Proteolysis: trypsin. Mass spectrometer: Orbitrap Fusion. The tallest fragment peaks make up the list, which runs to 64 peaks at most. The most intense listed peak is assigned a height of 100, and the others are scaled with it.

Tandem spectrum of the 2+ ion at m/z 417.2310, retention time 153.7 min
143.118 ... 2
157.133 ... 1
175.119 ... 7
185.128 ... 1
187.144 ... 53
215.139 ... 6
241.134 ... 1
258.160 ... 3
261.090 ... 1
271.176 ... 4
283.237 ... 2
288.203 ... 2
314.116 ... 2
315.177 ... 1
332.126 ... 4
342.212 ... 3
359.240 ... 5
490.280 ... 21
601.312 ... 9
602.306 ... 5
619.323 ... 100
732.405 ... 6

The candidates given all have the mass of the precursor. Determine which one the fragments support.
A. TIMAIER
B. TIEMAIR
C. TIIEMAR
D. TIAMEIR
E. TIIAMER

B
Matched b and y ions stand at 4 for A, 7 for B, 4 for C, 5 for D and 4 for E.

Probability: 0.99
Fragment ions: 157.133 int. AI-CO | 175.119 y1 | 185.128 int. AI | 187.144 a2 | 215.139 b2 | 261.090 int. EM | 271.176 y2-NH3 | 288.203 y2 | 314.116 int. EMA-H2O | 332.126 int. EMA | 342.212 y3-NH3 | 359.240 y3 | 490.280 y4 | 601.312 y5-H2O | 619.323 y5 | 732.405 y6